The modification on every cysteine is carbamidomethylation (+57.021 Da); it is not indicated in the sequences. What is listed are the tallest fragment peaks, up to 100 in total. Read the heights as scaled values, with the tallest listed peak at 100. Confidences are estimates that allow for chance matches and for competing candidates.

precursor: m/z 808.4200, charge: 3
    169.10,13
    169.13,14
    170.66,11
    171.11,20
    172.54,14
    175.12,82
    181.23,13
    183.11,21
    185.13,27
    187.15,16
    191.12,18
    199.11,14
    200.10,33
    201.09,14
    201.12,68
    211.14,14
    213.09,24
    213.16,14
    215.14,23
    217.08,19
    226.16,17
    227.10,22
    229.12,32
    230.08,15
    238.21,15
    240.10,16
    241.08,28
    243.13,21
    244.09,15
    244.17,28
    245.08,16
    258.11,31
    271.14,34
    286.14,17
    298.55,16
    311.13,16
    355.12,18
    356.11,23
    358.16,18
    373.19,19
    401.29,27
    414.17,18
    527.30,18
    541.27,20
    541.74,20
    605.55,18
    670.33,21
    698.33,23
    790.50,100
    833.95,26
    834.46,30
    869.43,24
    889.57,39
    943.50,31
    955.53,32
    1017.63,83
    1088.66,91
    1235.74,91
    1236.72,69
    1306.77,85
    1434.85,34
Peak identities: 175.12 (y1); 401.29 (y3); 790.50 (y6); 889.57 (y7); 1017.63 (y8); 1088.66 (y9); 1235.74 (y10); 1306.77 (y11); 1434.85 (y12); 833.95 (y14²⁺); 271.14 (b3); 358.16 (EDL internal)
First choice: AAQEDLETMQAFAQVFNKLIR
Match probability: 99%
Chemical formula: C107H171N29O33S
Protein: eIF5-mimic protein 2 (BZW1, Q7L1Q6)
Precursor neutral mass: 2422.238 Da
Order not fixed by the main ion series: A1-Q3, E4-E7, T8-M9, F16-K18

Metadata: Organism(s): Homo sapiens. Recorded for this sample: material: colon mucosa biopsy (sigmoid); clinical group: ulcerative colitis (non-inflamed tissue); method: nanoLC C18, Q Exactive Plus, positive DDA, label-free. Fragmentation = HCD.